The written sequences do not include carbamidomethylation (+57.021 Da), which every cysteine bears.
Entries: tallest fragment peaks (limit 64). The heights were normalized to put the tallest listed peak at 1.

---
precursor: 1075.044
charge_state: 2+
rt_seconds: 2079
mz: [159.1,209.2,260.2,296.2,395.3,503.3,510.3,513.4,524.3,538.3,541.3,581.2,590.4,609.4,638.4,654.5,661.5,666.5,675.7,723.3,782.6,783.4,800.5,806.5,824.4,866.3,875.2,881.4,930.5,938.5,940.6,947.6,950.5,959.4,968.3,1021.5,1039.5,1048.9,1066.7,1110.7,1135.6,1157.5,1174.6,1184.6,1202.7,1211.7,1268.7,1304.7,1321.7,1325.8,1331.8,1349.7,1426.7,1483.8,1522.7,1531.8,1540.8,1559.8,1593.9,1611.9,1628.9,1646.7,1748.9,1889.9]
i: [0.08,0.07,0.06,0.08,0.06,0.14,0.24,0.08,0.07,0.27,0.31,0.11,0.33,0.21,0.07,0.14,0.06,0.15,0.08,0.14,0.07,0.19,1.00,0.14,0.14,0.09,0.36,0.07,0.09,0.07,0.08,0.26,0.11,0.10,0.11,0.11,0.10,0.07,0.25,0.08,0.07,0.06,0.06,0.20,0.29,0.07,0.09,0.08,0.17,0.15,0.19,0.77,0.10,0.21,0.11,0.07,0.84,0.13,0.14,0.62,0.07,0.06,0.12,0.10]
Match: LTWHAGGTGGTYFPLSNEIK
Certainty: 0.99
Mods: none
Molecular formula: C99H145N25O29
Calculated monoisotopic mass: 2148.0640 Da
Matched intensity: 84%
Bonds covered: 15 of 19
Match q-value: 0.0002
Observed mass: 2148.073 Da
Order taken from the database: L1-T2, P14-L15, N17-E18, I19-K20
Peaks accounted for:
260.2  y2
503.3  y4
590.4  y5
800.5  y7
947.6  y8
1110.7  y9
1211.7  y10
1268.7  y11
1325.8  y12
1426.7  y13
1483.8  y14
1540.8  y15
1611.9  y16
1748.9  y17
875.2  y17++
968.3  y18++
538.3  b4
609.4  b5
666.5  b6
723.3  b7
824.4  b8
881.4  b9
938.5  b10
1039.5  b11
1202.7  b12
1349.7  b13
1559.8  b15
1646.7  b16
1889.9  b18
782.6  y7-H2O
783.4  y7-NH3
930.5  y8-NH3
654.5  y12-H2O++
1522.7  y15-H2O
1593.9  y16-H2O
806.5  b8-H2O
1021.5  b11-H2O
1184.6  b12-H2O
1331.8  b13-H2O
1628.9  b16-H2O
510.3  a4
638.4  a6
1174.6  a12
1321.7  a13
1531.8  a15
159.1  Imm-W

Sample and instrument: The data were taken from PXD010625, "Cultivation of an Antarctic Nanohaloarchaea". The protease here was trypsin. Instrument | Orbitrap Fusion Lumos. The fragment scans are low resolution (about ±0.5 m/z).